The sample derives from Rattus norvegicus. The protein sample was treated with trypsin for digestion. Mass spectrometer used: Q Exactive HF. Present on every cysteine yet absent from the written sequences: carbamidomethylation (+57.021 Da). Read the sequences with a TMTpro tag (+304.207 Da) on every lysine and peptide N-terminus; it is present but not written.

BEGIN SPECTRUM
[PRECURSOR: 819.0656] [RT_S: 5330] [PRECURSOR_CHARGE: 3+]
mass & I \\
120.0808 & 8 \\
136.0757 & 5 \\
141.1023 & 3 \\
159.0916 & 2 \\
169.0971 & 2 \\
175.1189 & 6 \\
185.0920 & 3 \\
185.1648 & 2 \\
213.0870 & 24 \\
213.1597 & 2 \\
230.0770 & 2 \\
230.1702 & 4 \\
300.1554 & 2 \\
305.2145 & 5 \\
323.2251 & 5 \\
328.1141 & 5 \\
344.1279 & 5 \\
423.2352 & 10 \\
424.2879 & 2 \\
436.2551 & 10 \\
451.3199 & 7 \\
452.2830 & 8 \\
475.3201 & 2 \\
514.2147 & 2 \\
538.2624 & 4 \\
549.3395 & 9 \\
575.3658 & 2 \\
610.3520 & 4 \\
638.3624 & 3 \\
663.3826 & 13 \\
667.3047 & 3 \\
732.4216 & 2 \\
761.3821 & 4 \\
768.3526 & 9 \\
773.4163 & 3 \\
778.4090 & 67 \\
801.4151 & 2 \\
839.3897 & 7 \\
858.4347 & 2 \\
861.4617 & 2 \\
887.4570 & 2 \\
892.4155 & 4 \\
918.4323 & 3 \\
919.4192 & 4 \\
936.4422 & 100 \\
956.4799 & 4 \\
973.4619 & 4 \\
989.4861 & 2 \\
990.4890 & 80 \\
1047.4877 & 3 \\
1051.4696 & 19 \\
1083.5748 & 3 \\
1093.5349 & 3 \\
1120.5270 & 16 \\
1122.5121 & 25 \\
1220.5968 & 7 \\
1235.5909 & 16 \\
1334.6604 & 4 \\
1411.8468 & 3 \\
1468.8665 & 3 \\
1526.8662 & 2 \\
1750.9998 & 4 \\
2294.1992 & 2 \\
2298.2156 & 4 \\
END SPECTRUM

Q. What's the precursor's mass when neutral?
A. Neutral mass = 3 × (m/z − 1.00728) = 2454.175 Da.

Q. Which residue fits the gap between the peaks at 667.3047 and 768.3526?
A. The peaks are 101.0479 apart, matching threonine (T) with residue mass 101.0477.

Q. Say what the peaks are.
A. 175.1189: y1 +R | 423.2352: y3 +TF | 538.2624: y4 +D | 667.3047: y5 +E | 768.3526: y6 +T | 839.3897: y7 +A | 936.4422: y8 +P | 1051.4696: y9 +D | 1122.5121: y10 +A | 1235.5909: y11 +L | 1334.6604: y12 +V | 436.2551: b1 +M | 549.3395: b2 +L | 663.3826: b3 +N | 778.4090: b4 +D | 990.4890: b6 +PD | 1220.5968: b8 +MV | 918.4323: y8-H2O | 919.4192: y8-NH3 | 761.3821: b4-NH3 | 858.4347: b5-NH3 | 973.4619: b6-NH3 | 141.1023: int PA-CO | 169.0971: int PA | 185.0920: int DP-CO | 185.1648: int VL-CO | 213.0870: int DP | 213.1597: int VL | 230.0770: int ND | 300.1554: int LAD | 328.1141: int DPD | 344.1279: int PDM | 514.2147: int PATED | 120.0808: Imm-F | 305.2145: cleaved tag

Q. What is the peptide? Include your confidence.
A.
1. MLNDPDMVLADPATEDTFR | 99%

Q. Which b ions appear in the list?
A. b1, b2, b3, b4, b6 and b8.